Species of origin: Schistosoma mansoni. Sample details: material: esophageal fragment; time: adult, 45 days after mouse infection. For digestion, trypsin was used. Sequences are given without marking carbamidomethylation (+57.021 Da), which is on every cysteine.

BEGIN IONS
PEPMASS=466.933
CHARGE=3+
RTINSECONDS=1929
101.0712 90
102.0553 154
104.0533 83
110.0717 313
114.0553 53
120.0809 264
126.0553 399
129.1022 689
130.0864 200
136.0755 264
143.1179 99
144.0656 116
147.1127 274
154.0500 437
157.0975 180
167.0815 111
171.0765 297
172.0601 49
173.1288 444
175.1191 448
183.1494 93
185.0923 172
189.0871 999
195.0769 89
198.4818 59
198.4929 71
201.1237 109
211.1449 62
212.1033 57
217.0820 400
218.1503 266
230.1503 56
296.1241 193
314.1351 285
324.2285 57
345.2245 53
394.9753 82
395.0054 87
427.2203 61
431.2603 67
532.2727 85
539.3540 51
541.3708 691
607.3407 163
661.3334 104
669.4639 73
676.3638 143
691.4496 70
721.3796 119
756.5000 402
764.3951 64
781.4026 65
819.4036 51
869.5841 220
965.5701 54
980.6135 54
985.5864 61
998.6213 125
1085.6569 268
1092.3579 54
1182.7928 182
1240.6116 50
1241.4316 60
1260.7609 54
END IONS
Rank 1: SEPSEISKPLIAK
Confidence: 99%
Formula: C62H107N15O21
Monoisotopic mass: 1397.7766 Da
Share of listed intensity explained: 48%
Residues the ladder does not order: S1-E2, P9-I11
Assigned peaks: 147.1127: y1 | 218.1503: y2 | 541.3708: y5 | 669.4639: y6 | 756.5000: y7 | 869.5841: y8 | 998.6213: y9 | 1085.6569: y10 | 217.0820: b2 | 314.1351: b3 | 129.1022: y1-H2O | 130.0864: y1-NH3 | 201.1237: y2-NH3 | 980.6135: y9-H2O | 296.1241: b3-H2O | 189.0871: a2 | 324.2285: int. PLI | 427.2203: int. PSEI | 102.0553: E immonium